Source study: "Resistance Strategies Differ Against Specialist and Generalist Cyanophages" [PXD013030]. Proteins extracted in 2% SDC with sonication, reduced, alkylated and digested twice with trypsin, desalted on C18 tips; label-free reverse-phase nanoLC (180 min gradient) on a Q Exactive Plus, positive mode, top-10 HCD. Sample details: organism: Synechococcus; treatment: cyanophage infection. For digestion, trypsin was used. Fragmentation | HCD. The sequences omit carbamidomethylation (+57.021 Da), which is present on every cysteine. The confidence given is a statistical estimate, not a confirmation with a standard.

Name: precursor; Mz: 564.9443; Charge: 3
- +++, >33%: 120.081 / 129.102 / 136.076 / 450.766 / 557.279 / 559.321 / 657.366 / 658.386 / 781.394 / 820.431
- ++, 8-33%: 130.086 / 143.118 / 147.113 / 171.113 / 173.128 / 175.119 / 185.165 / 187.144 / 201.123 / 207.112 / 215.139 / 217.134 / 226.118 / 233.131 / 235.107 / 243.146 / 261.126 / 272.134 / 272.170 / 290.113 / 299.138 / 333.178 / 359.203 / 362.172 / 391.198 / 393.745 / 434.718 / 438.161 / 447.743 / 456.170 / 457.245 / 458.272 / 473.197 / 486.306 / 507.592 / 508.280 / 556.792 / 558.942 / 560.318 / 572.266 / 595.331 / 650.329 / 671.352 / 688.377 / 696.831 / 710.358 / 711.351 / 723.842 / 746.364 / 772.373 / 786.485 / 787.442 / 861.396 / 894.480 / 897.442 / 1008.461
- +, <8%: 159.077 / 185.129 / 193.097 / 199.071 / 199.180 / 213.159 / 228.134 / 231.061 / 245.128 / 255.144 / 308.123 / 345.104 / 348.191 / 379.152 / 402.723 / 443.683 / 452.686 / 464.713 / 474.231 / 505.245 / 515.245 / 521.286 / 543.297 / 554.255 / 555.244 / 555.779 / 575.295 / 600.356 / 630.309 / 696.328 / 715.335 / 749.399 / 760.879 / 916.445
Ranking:
1. RN[+0.9840]GKVEFDGNLEGEK, 40%
Neutral mass: 1691.811 Da
Peak assignments:
* 147.11 = y1+
* 333.18 = y3+
* 575.30 = y5+
* 746.36 = y7+
* 861.40 = y8+
* 1008.46 = y9+
* 711.35 = y13++
* 272.13 = b2+
* 457.25 = b4+
* 474.23 = b8++
* 129.10 = y1-H2O+
* 130.09 = y1-NH3+
* 558.94 = p-H2O+++
* 120.08 = Imm-F